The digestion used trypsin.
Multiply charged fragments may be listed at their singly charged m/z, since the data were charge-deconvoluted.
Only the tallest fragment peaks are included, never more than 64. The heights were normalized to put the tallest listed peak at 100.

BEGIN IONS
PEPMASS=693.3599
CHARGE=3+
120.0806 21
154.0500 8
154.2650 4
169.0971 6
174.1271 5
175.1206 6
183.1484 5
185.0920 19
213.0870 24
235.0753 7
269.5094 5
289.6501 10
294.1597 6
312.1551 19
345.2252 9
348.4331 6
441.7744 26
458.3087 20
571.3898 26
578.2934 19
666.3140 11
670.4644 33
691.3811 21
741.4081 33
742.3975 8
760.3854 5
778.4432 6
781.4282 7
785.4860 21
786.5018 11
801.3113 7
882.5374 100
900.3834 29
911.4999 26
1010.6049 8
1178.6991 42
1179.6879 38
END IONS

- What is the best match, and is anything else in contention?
  SM[Oxidation]WWGHVPAGAPDVILGIR (very strong)

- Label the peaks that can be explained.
  175.1206 y1
345.2252 y3
458.3087 y4
571.3898 y5
670.4644 y6
785.4860 y7
882.5374 y8
441.7744 y8²⁺
1010.6049 y10
1178.6991 y12
235.0753 b2
801.3113 b6
900.3834 b7
169.0971 internal PA
185.0920 internal PD-CO
213.0870 internal PD
312.1551 internal PDV

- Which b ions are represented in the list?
  b2, b6 and b7.

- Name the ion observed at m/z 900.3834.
  Peak m/z 900.3834 -> b7: the first 7 residues (SMWWGHV), charge 1+.

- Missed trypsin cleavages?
  Zero.